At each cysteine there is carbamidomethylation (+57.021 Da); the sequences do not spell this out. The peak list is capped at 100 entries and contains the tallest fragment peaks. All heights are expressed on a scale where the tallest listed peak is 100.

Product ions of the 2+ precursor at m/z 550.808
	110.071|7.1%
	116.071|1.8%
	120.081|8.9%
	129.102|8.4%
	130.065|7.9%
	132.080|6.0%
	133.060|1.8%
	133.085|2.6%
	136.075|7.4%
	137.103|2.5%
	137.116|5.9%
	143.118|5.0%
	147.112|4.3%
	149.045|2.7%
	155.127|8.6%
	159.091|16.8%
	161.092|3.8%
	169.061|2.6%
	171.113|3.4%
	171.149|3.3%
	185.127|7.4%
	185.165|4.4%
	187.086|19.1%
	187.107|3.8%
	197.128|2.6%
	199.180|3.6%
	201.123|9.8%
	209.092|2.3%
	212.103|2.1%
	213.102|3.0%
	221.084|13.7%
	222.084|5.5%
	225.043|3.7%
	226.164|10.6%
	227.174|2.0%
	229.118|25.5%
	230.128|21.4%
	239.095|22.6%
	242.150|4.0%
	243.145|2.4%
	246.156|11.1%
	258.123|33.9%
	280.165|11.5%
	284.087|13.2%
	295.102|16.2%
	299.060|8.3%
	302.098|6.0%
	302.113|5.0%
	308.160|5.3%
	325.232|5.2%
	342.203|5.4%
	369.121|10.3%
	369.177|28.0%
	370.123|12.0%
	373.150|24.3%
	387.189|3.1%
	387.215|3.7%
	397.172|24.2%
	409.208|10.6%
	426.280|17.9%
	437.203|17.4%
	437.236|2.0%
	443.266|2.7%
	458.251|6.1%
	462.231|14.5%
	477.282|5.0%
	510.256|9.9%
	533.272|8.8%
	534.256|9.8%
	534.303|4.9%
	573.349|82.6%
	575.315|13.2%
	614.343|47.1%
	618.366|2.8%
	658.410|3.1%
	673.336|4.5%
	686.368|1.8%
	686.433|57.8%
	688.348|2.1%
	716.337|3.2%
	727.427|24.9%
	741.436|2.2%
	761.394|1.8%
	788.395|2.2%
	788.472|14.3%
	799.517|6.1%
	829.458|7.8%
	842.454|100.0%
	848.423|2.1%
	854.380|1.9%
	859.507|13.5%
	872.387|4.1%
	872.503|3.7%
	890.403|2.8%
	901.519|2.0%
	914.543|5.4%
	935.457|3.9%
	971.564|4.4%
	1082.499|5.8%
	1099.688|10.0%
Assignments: 155.127 [y1 +K[Label:13C(6)15N(2)]], 226.164 [y2 +A], 325.232 [y3 +V], 426.280 [y4 +T], 573.349 [y5 +F], 686.433 [y6 +L], 799.517 [y7 +L], 914.543 [y8 +D], 971.564 [y9 +G], 302.098 [b3 +EGD], 137.116 [y1-18], 477.282 [y9-18^2], 169.061 [b2-18], 284.087 [b3-18], 397.172 [b4-18], 510.256 [b5-18], 342.203 [int(DLL)], 120.081 [immonium F]
Leading candidate: EGDLLFTVAK[Label:13C(6)15N(2)]
Assignment confidence: high, 99%
Modified residues: a heavy SILAC label on K10 | Formula: C44[13C]6H81N9[15N]2O16 | Calculated monoisotopic mass: 1099.6005 Da | Explained intensity: 27% | Cleavages seen: 9 of 9 | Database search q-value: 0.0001 | Protein: Eukaryotic translation initiation factor 3 subunit I (EIF3I, Q13347) | Precursor neutral mass: 1099.601 Da

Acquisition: The material is from Homo sapiens. Experimental condition: strain: Jurkat T cells with heavy-labelled Raji B cells; material: PD-1-OST affinity-purified complexes from cell lysate; extract: Strep-Tactin affinity purification. Protein cleavage by trypsin. Measured on Orbitrap Fusion Lumos. Peaks come from MaxQuant's processed lists, in which most multiply charged fragments are given as 1+.